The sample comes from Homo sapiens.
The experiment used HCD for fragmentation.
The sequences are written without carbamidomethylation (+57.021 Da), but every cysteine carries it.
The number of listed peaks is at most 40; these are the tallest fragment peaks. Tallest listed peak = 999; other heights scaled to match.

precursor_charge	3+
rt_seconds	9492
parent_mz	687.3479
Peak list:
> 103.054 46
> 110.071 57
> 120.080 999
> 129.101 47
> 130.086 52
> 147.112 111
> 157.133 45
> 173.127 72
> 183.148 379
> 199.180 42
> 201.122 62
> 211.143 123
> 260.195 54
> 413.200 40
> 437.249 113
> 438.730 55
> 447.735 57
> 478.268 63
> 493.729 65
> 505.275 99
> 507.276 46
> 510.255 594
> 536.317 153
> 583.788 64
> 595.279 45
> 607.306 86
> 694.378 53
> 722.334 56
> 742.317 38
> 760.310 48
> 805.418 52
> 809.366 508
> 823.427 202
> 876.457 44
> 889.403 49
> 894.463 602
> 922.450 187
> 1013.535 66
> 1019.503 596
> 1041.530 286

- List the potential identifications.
  SLVHVGTEAFPISDESMIK, confident

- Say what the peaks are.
  110.071,imm(H)
120.080,imm(F)
129.101,y1-H2O+
130.086,y1-NH3+
147.112,y1+
173.127,a2+
183.148,internal PI-CO
201.122,b2+
211.143,internal PI
260.195,y2+
413.200,internal PISD
437.249,b4+
438.730,b9-H2O++
447.735,b9++
478.268,y4+
510.255,y9++
536.317,b5+
583.788,y10++
607.306,y5+
694.378,b7+
722.334,y6+
805.418,b8-H2O+
809.366,y7+
823.427,b8+
876.457,b9-H2O+
894.463,b9+
922.450,y8+
1013.535,a10+
1019.503,y9+
1041.530,b10+

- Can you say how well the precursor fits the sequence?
  From the calculated m/z, 687.3505, an error of -3.7 ppm follows.

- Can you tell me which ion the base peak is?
  At m/z 120.080 the ion is imm(F), which denotes the immonium ion of phenylalanine.

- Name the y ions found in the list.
  y1, y2, y4, y5, y6, y7, y8, y9 and y10.

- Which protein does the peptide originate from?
  DNA excision repair protein ERCC-5 (ERCC5, P28715), residues 477 to 495.